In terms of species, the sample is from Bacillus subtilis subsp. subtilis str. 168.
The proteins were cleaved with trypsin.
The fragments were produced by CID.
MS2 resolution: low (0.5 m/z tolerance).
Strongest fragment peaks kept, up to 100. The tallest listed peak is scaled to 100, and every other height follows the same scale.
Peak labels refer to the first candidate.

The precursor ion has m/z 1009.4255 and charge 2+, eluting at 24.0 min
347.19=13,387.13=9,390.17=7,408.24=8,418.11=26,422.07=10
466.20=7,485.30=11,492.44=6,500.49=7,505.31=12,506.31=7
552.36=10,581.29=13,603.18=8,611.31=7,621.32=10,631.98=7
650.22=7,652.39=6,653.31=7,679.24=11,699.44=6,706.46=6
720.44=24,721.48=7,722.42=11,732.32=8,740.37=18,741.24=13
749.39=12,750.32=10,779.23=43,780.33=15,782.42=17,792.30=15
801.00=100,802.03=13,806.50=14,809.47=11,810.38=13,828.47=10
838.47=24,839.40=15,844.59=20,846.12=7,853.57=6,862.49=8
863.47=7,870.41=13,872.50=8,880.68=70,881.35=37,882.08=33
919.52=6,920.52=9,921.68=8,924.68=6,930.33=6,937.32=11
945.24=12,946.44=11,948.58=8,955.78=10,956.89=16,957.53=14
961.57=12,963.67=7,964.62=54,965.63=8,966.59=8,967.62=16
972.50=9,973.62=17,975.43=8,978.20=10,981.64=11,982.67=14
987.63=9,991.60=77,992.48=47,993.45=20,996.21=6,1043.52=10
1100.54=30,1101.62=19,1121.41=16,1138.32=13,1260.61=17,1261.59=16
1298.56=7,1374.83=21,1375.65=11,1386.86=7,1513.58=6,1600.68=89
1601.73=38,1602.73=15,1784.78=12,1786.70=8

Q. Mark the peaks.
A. y3 = 347.19, a4 = 390.17, b4 or y4 = 418.11, y5 = 505.31, y7 = 720.44, y7 13C = 721.48, b7-H2O = 740.37, y14++ = 801.00, y8-H2O = 862.49, y8 = 880.68, y15++ = 881.35, b9 = 975.43, y9 = 1043.52, y10 = 1100.54, y10 13C = 1101.62, b10-NH3 = 1121.41, b10 = 1138.32, y11 = 1260.61, y11 13C = 1261.59, b11 = 1298.56, y12 = 1374.83, y12 13C = 1375.65, b13 = 1513.58, y14 = 1600.68, y14 13C = 1601.73, b16 = 1784.78

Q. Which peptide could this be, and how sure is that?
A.
  SGLC[Carbamidomethyl]PENC[Carbamidomethyl]GYC[Carbamidomethyl]SQSAISK (prob. 0.99)

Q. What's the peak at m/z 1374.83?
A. The peak at m/z 1374.83 comes from y12, that is, the last 12 residues (NCGYCSQSAISK), charge 1+.

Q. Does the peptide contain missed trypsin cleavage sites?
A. No missed sites.